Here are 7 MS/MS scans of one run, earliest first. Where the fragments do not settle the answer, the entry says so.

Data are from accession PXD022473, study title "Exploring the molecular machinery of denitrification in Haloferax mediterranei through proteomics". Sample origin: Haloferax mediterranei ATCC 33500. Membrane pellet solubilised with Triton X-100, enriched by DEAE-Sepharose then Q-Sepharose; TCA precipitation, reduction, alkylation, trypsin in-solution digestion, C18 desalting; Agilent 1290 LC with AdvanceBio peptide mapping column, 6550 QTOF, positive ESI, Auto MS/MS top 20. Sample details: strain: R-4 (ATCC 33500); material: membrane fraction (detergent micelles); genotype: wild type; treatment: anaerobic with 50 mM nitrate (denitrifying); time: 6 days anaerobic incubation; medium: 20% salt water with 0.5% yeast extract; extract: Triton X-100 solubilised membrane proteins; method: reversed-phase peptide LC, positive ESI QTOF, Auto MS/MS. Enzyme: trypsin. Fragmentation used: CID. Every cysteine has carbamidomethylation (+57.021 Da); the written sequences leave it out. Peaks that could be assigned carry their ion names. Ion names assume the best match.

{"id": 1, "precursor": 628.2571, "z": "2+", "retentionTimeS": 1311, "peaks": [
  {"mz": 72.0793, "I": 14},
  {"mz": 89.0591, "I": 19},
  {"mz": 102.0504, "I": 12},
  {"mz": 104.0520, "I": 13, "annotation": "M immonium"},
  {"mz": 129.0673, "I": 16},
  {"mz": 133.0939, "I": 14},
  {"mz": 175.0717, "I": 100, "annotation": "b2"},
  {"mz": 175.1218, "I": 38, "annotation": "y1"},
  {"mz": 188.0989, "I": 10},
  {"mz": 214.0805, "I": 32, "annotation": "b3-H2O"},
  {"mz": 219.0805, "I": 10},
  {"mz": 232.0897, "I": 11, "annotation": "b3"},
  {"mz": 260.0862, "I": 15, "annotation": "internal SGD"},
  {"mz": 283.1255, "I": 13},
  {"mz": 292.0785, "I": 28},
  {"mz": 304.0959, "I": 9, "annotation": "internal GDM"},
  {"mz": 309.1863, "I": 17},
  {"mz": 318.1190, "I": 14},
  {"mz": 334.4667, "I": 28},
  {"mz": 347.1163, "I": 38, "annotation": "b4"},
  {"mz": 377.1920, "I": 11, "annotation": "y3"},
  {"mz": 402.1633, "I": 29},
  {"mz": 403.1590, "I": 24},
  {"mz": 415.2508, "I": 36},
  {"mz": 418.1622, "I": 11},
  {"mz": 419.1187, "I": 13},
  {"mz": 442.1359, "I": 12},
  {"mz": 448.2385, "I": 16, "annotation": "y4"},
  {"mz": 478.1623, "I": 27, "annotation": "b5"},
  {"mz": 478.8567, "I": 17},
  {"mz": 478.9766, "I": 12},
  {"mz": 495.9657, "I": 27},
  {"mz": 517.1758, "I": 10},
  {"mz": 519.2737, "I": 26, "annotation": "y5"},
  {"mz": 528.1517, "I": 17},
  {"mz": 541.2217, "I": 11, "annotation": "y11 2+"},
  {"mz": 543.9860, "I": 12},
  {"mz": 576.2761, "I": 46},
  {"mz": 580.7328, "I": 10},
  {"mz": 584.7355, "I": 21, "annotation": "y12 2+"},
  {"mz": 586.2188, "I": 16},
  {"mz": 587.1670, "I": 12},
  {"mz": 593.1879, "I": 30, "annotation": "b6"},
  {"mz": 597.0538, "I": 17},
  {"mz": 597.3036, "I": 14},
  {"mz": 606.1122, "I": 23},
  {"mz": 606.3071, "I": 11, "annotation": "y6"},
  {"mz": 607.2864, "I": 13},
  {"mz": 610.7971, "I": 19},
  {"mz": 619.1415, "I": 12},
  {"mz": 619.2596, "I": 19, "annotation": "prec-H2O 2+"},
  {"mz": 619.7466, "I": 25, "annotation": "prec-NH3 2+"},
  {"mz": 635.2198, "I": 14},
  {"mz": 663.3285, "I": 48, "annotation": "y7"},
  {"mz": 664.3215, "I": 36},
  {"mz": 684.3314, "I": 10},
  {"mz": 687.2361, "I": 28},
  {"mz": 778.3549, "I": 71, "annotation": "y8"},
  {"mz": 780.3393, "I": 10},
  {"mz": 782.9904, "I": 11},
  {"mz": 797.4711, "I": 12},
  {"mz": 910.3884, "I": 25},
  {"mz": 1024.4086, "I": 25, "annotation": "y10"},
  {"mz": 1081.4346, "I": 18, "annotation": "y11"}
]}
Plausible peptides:
- SSGDMDGSAAAMR | 99%

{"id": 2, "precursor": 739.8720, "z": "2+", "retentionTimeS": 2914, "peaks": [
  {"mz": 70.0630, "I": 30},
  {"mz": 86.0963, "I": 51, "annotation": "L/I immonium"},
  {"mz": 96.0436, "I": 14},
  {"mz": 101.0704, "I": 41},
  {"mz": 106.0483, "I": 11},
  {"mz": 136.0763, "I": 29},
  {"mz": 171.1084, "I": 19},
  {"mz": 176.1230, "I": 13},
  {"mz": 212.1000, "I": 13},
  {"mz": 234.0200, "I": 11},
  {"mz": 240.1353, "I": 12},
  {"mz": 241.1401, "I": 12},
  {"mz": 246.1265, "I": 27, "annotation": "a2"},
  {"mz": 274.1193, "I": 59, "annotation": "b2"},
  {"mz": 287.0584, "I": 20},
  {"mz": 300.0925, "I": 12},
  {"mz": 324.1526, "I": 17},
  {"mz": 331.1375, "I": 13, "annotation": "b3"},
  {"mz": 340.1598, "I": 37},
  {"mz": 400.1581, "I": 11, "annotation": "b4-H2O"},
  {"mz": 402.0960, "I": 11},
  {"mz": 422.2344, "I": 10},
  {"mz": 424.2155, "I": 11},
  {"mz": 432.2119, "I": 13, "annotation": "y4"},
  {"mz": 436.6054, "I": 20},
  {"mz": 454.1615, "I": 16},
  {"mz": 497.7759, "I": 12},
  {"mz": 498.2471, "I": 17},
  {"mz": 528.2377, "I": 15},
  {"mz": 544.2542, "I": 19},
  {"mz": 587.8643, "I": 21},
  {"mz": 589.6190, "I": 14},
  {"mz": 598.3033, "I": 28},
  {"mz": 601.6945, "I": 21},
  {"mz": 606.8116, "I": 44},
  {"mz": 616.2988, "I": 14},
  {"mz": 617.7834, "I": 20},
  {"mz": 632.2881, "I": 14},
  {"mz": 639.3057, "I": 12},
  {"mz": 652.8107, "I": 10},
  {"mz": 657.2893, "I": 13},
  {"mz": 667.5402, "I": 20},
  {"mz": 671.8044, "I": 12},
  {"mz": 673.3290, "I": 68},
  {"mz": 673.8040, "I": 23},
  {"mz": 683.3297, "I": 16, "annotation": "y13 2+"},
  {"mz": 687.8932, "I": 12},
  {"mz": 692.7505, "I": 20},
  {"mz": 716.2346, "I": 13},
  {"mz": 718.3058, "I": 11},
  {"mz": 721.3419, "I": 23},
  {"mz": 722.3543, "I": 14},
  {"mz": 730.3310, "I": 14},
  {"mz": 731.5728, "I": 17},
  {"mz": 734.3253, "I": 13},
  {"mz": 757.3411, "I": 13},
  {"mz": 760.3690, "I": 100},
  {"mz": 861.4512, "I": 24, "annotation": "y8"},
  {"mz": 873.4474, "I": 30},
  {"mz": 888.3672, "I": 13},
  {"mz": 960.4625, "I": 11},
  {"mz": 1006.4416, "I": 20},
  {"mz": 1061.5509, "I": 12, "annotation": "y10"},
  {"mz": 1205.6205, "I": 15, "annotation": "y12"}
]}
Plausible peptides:
- LCGSSLTTLNDAAR | 90%

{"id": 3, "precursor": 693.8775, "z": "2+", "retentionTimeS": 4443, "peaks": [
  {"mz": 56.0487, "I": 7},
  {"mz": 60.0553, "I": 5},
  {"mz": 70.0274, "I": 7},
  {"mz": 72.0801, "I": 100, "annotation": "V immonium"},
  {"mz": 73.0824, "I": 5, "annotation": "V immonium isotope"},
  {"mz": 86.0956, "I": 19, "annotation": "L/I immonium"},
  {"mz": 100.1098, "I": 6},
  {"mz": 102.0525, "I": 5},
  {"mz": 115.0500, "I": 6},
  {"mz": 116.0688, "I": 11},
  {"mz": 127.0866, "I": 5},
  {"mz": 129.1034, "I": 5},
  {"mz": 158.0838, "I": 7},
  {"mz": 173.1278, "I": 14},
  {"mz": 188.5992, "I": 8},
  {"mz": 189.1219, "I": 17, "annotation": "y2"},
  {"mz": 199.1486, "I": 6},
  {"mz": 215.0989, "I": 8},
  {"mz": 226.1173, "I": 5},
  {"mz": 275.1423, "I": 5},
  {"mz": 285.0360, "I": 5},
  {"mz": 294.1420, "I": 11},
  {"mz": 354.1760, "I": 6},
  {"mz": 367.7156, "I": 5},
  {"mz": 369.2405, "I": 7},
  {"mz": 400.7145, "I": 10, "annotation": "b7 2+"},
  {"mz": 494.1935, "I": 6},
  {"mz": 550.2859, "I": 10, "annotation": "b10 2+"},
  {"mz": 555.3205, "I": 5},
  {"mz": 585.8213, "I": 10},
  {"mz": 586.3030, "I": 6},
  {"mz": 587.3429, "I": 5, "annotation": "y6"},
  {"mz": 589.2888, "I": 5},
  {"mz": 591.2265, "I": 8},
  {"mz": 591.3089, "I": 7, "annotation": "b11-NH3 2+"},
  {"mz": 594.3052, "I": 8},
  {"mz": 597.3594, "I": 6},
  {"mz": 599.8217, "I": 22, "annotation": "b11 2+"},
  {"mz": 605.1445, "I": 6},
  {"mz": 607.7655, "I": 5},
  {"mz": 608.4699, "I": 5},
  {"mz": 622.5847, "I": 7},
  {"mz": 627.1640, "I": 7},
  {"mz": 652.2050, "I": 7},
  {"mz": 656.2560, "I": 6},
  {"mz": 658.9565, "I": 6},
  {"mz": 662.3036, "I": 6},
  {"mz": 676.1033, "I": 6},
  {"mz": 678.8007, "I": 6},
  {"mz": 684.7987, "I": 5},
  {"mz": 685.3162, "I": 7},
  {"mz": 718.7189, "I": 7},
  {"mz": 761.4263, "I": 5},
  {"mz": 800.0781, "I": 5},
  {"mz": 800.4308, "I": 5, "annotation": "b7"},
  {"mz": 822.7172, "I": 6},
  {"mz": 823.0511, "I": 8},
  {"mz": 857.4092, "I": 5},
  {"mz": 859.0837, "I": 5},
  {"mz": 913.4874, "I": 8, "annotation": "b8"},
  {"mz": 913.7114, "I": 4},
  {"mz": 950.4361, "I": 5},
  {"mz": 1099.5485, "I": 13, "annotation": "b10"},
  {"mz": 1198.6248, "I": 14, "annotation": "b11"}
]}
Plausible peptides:
- KETVQDVLGEVVA | 90%

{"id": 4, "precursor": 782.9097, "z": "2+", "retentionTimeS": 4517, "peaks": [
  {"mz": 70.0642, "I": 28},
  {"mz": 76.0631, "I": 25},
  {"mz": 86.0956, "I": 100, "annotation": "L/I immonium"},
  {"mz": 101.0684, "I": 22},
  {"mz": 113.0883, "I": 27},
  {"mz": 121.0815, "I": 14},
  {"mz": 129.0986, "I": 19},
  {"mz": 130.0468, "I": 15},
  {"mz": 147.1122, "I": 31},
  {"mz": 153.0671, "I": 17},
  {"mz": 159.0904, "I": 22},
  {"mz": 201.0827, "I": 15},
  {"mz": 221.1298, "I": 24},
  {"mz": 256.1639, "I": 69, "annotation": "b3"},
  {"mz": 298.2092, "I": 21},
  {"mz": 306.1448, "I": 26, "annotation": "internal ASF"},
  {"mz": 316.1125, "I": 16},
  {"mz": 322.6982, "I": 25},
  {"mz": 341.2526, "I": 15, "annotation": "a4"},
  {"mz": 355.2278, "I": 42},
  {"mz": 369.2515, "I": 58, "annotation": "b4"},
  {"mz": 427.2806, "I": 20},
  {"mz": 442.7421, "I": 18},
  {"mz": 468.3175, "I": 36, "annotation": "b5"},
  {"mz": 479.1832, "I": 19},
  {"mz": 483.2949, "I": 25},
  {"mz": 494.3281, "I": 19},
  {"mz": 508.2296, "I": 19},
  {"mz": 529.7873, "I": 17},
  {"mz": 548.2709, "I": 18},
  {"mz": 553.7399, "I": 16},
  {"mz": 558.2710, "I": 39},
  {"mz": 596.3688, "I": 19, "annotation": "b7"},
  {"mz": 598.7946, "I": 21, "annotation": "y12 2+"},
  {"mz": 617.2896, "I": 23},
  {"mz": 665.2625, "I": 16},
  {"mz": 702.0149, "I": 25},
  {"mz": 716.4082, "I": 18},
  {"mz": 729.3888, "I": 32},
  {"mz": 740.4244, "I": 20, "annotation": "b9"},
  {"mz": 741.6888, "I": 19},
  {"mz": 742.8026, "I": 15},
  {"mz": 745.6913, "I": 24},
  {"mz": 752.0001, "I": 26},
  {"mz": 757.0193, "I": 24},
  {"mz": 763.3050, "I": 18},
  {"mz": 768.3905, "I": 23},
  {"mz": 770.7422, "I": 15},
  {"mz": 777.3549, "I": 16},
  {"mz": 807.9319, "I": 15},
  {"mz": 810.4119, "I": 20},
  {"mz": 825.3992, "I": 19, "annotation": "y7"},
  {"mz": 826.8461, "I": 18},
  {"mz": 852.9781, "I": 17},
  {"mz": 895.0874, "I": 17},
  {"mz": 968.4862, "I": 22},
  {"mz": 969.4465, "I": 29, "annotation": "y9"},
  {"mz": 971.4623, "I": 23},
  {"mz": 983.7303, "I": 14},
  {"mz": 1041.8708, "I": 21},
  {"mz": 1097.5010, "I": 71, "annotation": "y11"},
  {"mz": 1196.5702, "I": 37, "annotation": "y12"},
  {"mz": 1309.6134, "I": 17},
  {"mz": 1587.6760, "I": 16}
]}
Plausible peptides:
- AAIIVGAGSASFDMVR | 90%

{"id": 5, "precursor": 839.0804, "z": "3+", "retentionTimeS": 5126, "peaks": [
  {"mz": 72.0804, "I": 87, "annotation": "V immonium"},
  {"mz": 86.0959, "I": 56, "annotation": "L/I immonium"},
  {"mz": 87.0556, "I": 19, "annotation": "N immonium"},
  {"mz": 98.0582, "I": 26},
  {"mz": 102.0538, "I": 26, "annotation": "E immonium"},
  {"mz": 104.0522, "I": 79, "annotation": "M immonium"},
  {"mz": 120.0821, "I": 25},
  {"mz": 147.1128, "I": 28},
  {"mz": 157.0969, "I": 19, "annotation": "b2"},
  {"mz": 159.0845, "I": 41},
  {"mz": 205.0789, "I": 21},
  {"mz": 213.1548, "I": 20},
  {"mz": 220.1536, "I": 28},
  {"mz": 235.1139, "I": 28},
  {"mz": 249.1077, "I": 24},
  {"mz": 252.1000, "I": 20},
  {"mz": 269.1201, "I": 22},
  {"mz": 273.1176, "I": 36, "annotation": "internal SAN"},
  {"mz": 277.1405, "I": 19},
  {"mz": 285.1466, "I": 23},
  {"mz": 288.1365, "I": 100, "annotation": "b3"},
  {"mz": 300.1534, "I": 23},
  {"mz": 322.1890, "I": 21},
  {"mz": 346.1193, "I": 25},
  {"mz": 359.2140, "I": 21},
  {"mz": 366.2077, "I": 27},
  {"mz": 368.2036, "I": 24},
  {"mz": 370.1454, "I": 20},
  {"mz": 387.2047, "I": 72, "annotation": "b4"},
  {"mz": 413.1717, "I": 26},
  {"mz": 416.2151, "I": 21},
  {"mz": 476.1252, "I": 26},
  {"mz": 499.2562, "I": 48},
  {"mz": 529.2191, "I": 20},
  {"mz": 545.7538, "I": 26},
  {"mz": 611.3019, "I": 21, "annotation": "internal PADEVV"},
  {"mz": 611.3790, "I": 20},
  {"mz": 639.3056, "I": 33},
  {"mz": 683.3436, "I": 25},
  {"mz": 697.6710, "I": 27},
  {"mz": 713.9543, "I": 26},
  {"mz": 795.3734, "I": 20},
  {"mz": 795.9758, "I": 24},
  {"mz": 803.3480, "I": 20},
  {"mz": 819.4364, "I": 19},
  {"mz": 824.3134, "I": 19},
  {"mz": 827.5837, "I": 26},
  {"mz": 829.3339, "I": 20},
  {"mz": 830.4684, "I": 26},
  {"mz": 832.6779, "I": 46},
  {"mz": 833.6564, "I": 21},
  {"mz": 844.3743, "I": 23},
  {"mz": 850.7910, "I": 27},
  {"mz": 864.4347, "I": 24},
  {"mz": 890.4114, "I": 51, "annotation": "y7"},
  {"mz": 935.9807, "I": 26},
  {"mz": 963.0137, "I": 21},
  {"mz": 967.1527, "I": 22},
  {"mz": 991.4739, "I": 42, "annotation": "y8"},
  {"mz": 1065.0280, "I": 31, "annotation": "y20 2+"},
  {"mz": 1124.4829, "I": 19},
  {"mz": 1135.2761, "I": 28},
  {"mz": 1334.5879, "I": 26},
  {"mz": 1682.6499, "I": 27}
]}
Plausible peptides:
- GVMVPADEVVALSANATTEENLER | 60%

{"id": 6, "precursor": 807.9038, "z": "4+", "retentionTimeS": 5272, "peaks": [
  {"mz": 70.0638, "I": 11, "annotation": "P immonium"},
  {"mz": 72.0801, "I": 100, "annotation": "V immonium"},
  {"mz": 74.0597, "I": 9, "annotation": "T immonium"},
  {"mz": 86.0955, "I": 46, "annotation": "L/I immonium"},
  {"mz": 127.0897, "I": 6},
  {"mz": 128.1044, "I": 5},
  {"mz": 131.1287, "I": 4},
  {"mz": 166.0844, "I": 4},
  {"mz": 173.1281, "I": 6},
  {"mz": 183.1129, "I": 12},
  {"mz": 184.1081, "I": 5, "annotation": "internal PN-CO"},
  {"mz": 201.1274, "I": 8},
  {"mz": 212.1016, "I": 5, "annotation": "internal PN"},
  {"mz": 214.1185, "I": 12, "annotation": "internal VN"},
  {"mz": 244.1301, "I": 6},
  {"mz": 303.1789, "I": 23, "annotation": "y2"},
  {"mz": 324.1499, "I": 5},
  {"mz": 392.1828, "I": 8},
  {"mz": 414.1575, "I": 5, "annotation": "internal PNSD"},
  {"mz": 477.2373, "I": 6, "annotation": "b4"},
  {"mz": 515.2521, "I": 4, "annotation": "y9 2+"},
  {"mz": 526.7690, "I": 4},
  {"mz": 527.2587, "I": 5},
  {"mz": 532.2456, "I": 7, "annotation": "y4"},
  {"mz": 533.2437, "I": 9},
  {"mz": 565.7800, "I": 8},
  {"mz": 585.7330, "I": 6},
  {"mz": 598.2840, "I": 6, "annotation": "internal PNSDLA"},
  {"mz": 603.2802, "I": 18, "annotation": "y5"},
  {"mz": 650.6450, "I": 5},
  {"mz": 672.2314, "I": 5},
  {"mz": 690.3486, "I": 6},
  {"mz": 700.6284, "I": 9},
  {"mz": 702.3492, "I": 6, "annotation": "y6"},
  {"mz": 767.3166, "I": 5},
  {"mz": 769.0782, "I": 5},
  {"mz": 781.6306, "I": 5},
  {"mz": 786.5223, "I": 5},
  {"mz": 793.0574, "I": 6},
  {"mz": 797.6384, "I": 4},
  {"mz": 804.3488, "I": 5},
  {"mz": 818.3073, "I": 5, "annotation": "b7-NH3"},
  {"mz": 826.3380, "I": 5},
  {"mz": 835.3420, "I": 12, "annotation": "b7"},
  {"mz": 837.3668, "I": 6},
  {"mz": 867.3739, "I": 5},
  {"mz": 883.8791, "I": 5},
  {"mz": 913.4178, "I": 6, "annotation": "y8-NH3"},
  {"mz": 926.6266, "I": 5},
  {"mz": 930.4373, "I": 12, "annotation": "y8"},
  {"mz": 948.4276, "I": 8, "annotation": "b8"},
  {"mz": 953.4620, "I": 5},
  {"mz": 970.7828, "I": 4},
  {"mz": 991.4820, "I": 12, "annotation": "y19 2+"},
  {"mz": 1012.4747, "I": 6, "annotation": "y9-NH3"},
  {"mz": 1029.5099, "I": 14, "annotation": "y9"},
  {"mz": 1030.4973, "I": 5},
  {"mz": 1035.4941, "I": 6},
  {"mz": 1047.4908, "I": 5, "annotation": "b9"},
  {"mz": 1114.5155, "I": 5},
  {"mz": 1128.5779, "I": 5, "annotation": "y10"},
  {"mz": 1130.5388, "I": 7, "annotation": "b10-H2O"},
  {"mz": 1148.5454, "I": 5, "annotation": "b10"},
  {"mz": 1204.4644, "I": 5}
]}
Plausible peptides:
- LDTFDNELVTVPNSDLANAAVVNNVANDQR | 90%

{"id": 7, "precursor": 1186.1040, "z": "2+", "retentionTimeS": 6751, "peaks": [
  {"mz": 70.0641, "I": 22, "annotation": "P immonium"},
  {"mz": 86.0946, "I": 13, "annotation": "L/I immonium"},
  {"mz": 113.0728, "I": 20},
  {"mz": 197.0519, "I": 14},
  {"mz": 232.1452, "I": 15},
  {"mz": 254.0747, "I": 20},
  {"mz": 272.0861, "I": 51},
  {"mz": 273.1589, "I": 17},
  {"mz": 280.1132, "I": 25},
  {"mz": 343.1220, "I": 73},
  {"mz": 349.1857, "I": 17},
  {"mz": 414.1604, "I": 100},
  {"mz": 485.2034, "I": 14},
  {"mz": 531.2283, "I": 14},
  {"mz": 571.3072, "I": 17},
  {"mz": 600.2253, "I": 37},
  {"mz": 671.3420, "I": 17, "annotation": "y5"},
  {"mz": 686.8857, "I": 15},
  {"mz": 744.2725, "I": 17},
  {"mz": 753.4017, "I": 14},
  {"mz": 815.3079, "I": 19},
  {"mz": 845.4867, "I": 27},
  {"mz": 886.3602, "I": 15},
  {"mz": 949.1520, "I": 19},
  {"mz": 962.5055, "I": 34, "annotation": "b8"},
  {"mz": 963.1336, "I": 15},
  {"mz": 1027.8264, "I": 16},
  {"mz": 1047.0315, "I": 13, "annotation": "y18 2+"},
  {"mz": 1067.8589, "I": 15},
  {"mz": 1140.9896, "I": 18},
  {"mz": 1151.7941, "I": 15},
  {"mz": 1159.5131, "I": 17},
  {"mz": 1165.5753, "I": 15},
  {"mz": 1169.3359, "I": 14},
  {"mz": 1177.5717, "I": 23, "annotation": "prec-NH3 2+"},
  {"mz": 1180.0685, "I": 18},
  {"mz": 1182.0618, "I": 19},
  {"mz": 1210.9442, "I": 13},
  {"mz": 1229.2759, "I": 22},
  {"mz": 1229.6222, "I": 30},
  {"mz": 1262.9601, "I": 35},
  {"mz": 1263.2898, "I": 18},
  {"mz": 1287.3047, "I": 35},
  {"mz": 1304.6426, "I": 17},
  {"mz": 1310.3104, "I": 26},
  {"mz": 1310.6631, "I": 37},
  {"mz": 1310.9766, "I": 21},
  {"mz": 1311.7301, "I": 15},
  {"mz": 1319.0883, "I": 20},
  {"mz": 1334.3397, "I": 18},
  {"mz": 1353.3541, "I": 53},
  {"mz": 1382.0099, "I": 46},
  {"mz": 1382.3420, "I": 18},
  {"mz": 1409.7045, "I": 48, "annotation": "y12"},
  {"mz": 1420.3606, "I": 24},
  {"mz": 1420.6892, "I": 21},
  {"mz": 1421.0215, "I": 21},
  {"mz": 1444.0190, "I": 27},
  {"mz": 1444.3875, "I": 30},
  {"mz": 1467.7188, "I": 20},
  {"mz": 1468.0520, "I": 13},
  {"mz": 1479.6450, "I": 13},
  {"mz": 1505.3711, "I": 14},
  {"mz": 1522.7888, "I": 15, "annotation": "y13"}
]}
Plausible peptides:
- FMLVDDKLPELDNVASYVFR | 60%